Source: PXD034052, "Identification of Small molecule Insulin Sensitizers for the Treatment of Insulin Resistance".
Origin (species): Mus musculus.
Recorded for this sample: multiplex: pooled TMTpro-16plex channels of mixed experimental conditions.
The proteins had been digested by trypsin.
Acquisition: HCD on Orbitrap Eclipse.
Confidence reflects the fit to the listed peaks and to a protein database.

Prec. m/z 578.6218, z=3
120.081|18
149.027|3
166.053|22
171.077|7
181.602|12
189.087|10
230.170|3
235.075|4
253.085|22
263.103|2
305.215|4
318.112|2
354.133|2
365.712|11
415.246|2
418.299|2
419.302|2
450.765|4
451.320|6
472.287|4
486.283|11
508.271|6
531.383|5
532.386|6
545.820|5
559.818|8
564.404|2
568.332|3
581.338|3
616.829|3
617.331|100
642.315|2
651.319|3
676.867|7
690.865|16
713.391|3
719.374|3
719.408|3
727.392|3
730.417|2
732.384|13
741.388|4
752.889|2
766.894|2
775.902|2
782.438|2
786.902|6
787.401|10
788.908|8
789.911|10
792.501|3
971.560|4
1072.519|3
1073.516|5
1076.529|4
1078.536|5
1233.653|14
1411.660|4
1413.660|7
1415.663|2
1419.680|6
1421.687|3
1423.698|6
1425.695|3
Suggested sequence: (tmtpro)-GRPDVAAFDFTSM(ox)
Probability: 99%
Calculated monoisotopic mass: 1732.8415 Da
Intensity explained: 60%
Cleavages seen: 9 of 12
Source protein: [F-actin]-monooxygenase MICAL1 (Mical1, Q8VDP3)
Position in protein: 357-369
Species: Mus musculus
Fragment matches:
y1	166.053
y2	253.085
y3	354.133
b4	730.417
b4^2+	365.712
b5^2+	415.246
b6^2+	450.765
b7	971.560
b7^2+	486.283
b8^2+	559.818
b9	1233.653
b9^2+	617.331
b10^2+	690.865
b11^2+	741.388
y2-CH4SO	189.087
y2-H2O	235.075
b4-NH3	713.391
b11-H2O^2+	732.384
b12-H2O^2+	775.902
FD internal	263.103
Imm-F	120.081
cleaved tag	305.215